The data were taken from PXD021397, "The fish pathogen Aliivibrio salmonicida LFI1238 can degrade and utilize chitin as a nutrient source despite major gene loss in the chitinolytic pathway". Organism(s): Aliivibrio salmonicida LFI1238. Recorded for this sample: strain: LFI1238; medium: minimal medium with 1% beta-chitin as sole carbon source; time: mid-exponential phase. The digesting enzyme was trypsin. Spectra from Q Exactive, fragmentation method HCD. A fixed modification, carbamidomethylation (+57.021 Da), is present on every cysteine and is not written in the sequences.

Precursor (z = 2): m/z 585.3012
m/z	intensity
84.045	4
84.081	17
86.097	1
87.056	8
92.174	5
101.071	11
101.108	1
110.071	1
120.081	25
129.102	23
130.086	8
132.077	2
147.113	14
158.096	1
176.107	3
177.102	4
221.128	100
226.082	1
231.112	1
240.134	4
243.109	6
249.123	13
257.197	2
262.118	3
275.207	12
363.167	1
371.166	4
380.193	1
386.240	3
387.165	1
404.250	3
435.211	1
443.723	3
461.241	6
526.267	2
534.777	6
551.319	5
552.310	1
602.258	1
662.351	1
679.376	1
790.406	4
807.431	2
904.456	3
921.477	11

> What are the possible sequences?
TFNQQFEKK (confidence 0.99)

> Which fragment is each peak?
immonium E-H2O: 84.045
immonium K-NH3: 84.081
immonium N: 87.056
immonium Q: 101.071
immonium K: 101.108
immonium F: 120.081
y_1-H2O: 129.102
y_1-NH3: 130.086
y_1: 147.113
a_2: 221.128
b_2-H2O: 231.112
internal NQ: 243.109
b_2: 249.123
y_2-H2O: 257.197
internal FN: 262.118
y_2: 275.207
b_3: 363.167
internal NQQ: 371.166
y_3-H2O: 386.240
y_3: 404.250
y_7++: 461.241
y_8-NH3++: 526.267
y_8++: 534.777
y_4: 551.319
b_5-NH3: 602.258
y_5-NH3: 662.351
y_5: 679.376
y_6-NH3: 790.406
y_6: 807.431
y_7-NH3: 904.456
y_7: 921.477

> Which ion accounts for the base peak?
The identity of the m/z 221.128 peak is a_2: the first 2 residues (TF), charge 1+, minus CO.

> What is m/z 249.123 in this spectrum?
The peak at m/z 249.123 is the ion b_2, which here means the first 2 residues (TF), charge 1+.

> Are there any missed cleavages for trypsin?
missed=1; after K8.